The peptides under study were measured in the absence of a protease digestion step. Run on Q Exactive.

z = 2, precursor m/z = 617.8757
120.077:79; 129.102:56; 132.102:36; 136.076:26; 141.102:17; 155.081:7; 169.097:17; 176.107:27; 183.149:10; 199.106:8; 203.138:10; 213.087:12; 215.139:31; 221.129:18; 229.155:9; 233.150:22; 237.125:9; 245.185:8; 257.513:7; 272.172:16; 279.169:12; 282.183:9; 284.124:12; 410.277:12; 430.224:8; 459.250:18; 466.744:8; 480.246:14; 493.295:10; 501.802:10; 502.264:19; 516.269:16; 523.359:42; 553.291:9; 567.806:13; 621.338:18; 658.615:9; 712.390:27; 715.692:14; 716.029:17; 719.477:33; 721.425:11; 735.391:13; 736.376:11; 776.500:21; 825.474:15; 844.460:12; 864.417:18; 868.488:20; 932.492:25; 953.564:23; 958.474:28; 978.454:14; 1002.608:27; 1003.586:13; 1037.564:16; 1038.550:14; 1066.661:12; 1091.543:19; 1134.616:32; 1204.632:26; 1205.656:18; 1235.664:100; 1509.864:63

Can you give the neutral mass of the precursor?
The neutral mass is 1233.737 Da, from (m/z − 1.00728) × 2.

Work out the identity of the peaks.
132.10 → y1 +L
233.15 → y2 +T
459.25 → y4 +PE
516.27 → y5 +G
712.39 → y7 +PV
825.47 → y8 +I
953.56 → y9 +K
1066.66 → y10 +I
169.10 → b2 +AP
282.18 → b3 +I
410.28 → b4 +K
523.36 → b5 +I
719.48 → b7 +PV
776.50 → b8 +G
1002.61 → b10 +PE
501.80 → b10²⁺
215.14 → y2-H2O
493.30 → b10-NH3²⁺
141.10 → a2
284.12 → internal-GPE
480.25 → internal-PVGPE

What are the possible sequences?
APIKIPVGPETL
Confidence in the match: 0.99
Next best: none close